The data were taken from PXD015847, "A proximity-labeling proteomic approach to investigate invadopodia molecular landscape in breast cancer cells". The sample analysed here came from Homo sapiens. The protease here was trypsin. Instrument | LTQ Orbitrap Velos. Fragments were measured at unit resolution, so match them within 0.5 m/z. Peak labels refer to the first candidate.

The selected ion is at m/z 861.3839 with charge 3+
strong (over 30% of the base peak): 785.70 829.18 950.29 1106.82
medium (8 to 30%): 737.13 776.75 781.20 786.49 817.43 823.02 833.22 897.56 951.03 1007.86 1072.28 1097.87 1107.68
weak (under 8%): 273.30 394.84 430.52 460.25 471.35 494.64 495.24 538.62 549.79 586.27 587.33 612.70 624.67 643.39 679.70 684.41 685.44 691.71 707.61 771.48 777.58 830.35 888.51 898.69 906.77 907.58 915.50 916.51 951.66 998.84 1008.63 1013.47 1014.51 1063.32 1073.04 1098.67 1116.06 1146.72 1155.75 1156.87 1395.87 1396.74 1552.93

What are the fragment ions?
* 394.84 = y7²⁺
* 430.52 = y8²⁺ +A
* 624.67 = y12²⁺
* 737.13 = y14²⁺ +PQ
* 785.70 = y15²⁺ +P
* 906.77 = y17²⁺ +EL
* 950.29 = y18²⁺ +S
* 1007.86 = y19²⁺ +D
* 1072.28 = y20²⁺ +E
* 1013.47 = b9
* 833.22 = y16-H2O²⁺
* 1106.82 = y21-H3PO4²⁺
* 915.50 = b9-H3PO4
* 776.75 = y15-H2O²⁺ or y15-NH3²⁺
* 897.56 = b18-H3PO4²⁺ or y17-H2O²⁺
* 829.18 = parent-H3PO4³⁺
* 916.51 = b9-H3PO4 isotope

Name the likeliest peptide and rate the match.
{"GSKS[Phospho]EDSELPPQTASEAPSEGSRR": 0.85, "GS[Phospho]KSEDSELPPQTASEAPSEGSRR": 0.15}
Same sequence; the site is what is uncertain.

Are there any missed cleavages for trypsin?
2; cleavage was missed after K3 and R23.